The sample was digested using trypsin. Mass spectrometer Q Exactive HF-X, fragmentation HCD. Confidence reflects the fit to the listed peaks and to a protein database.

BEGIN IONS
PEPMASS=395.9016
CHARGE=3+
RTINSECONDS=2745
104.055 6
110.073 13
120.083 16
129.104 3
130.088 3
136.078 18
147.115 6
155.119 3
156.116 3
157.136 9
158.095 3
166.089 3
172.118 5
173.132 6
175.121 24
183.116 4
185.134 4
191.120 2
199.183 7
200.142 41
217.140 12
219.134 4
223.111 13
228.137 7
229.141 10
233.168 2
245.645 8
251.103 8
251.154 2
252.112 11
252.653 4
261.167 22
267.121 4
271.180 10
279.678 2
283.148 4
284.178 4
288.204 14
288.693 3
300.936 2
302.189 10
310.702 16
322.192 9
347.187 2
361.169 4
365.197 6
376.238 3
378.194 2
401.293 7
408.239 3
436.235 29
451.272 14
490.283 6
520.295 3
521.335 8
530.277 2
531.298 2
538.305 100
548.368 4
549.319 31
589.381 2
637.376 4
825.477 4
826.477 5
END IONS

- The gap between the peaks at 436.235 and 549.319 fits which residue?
  They sit 113.084 apart, and that matches leucine or isoleucine (L/I) (residue mass 113.084).

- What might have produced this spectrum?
  AIHNLVSYLR
P(correct): 99%
Alternative assignments: none in contention

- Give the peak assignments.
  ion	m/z
y_1+	175.121
y_2+	288.204
y_3+	451.272
y_4+	538.305
y_5+	637.376
b_3+	322.192
b_4+	436.235
b_5+	549.319
y_1-NH3+	158.095
y_2-NH3+	271.180
y_4-H2O+	520.295
a_2+	157.136
a_4+	408.239
internal NL-CO	200.142
internal SY-CO	223.111
internal NL	228.137
internal SY	251.103
internal IH	251.154
internal HN	252.112
internal IHN	365.197
immonium H	110.073
immonium Y	136.078

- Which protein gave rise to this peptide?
  MarR family transcriptional regulator (KII88_02145, A0AB35FYE4, Leuconostoc gelidum), residues 138 to 147; number of other genes with the same peptide: 1.

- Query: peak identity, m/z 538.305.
  The ion observed at m/z 538.305 is y_4+. It represents the last 4 residues (SYLR), charge 1+.

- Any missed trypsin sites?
  No.

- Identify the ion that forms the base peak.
  The signal at m/z 538.305 is annotated y_4+: the last 4 residues (SYLR), charge 1+.